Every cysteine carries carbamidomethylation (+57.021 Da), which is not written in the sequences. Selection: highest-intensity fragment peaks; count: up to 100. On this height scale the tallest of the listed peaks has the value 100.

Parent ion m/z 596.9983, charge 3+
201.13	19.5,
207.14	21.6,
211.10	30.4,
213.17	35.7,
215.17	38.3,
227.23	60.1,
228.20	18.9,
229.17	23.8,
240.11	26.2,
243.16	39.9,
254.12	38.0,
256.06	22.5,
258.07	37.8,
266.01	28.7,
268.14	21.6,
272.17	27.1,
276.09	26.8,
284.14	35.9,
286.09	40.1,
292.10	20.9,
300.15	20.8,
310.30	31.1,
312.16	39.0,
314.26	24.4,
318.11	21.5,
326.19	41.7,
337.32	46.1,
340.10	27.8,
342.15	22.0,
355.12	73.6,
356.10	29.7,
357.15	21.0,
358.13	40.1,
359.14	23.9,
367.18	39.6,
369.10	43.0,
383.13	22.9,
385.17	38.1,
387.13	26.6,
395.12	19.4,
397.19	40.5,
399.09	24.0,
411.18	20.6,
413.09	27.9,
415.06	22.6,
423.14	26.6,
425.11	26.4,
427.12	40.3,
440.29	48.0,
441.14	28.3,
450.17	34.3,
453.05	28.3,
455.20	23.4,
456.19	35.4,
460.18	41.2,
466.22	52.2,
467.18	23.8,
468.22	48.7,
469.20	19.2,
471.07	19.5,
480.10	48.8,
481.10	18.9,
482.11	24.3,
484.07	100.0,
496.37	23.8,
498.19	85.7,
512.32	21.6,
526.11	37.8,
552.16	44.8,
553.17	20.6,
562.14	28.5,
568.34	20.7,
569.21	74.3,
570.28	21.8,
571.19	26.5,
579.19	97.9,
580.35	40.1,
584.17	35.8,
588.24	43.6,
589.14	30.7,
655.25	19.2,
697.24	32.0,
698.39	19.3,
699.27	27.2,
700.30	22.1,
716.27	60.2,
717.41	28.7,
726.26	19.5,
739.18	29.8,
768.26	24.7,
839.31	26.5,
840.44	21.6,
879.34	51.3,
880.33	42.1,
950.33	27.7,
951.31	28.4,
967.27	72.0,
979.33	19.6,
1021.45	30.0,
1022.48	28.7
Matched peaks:
ion	m/z
y2	276.09
y4	460.18
y5	588.24
y6	716.27
y7	879.34
y8	950.33
y9	1021.45
b3	340.10
b5	584.17
b6	697.24
b8	839.31
b9++	456.19
y5-NH3	571.19
y6-NH3	699.27
a3	312.16
y6 isotope	717.41
Top candidate: ILLEDLAAAYQQALEK
Estimated confidence: confident, 99%
Modifications: none; Error: +3.4 ppm; Share of listed intensity explained: 17%; Bonds covered: 10 of 15; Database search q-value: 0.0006; Protein's organism: Bacillus subtilis; Stretches of unproven order: E4-D5, A13-L14, E15-K16

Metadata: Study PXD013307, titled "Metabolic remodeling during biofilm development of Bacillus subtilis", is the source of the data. Source species: Bacillus subtilis subsp. subtilis NCIB 3610 = ATCC 6051 = DSM 10. The peptides result from digestion with trypsin. Peptides were fragmented with HCD. Low-resolution MS/MS; allow 0.5 m/z on fragment masses.